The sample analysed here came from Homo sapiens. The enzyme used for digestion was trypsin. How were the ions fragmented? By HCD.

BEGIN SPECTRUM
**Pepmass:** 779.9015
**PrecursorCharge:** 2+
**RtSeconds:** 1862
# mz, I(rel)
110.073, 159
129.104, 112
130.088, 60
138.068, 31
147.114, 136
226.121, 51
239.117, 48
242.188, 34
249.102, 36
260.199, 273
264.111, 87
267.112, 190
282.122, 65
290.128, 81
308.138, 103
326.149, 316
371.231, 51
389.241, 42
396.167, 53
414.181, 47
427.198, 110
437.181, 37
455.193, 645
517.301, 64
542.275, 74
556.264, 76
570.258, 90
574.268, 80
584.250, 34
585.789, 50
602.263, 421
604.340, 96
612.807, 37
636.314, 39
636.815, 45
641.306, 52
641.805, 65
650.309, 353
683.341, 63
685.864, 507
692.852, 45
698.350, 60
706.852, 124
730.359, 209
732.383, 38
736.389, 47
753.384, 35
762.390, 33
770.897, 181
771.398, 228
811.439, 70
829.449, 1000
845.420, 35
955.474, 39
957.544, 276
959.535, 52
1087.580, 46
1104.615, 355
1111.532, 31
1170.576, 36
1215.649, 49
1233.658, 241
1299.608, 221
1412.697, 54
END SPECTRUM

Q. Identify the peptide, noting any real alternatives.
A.
1. STHEFKPQSGAEIK, probability 99%

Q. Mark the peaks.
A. 147.114: y1, 260.199: y2, 389.241: y3, 517.301: y5, 604.340: y6, 829.449: y8, 957.544: y9, 1104.615: y10, 1233.658: y11, 685.864: y12²⁺, 736.389: y13²⁺, 326.149: b3, 455.193: b4, 602.263: b5, 730.359: b6, 955.474: b8, 585.789: b11²⁺, 1299.608: b12, 650.309: b12²⁺, 1412.697: b13, 706.852: b13²⁺, 129.104: y1-H2O, 130.088: y1-NH3, 242.188: y2-H2O, 371.231: y3-H2O, 811.439: y8-H2O, 1087.580: y10-NH3, 1215.649: y11-H2O, 308.138: b3-H2O, 437.181: b4-H2O, 584.250: b5-H2O, 641.306: b12-H2O²⁺, 427.198: a4, 574.268: a5, 770.897: prec-H2O²⁺, 771.398: prec-NH3²⁺, 226.121: internal-PQ, 239.117: internal-TH, 249.102: internal-HE-H2O, 267.112: internal-HE, 396.167: internal-HEF-H2O, 414.181: internal-HEF, 542.275: internal-HEFK, 570.258: internal-PQSGAE, 110.073: immonium H, 641.805: b12-H2O²⁺ isotope

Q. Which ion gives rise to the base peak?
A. The peak at m/z 829.449 is y8: the last 8 residues (PQSGAEIK), charge 1+.

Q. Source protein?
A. Mitotic checkpoint serine/threonine-protein kinase BUB1 (BUB1, O43683), residues 411 to 424.

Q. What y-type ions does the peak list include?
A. y1, y2, y3, y5, y6, y8, y9, y10, y11, y12 and y13.